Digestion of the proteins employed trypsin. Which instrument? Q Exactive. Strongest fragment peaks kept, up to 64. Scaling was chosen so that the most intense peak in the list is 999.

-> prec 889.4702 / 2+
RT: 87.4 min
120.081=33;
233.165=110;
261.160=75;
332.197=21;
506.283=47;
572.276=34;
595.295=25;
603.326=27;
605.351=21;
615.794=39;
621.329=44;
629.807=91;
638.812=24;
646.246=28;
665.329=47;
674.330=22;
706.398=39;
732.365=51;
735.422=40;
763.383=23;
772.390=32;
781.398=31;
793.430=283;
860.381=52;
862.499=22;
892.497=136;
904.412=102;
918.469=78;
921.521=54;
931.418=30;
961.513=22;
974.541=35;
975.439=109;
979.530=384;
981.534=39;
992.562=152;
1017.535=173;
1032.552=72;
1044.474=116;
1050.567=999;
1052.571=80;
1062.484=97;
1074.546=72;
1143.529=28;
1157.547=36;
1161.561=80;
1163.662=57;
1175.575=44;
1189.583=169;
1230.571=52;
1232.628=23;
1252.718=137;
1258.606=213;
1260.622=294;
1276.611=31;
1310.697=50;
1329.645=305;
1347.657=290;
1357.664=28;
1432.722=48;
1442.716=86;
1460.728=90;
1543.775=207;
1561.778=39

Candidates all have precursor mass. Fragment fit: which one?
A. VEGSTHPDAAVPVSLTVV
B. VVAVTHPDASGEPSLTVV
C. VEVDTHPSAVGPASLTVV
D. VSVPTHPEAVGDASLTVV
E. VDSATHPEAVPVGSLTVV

D fits best. In terms of matched b and y ions, the counts are 7 for A, 7 for B, 8 for C, 12 for D and 6 for E.

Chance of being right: 99%
Ions assigned: 1329.645 [b14-H2O]; 1260.622 [b13]; 1347.657 [b14]; 1543.775 [b16-H2O]; 1017.535 [b10]; 1189.583 [b12]; 1460.728 [b15]; 1442.716 [b15-H2O]; 918.469 [b9]; 1074.546 [b11]; 665.329 [b14-H2O²⁺]; 621.329 [b6]; 1561.778 [b16]; 772.390 [b16-H2O²⁺]; 781.398 [b16²⁺]; 603.326 [b6-H2O]; 595.295 [b12²⁺]; 1232.628 [a13]; 674.330 [b14²⁺]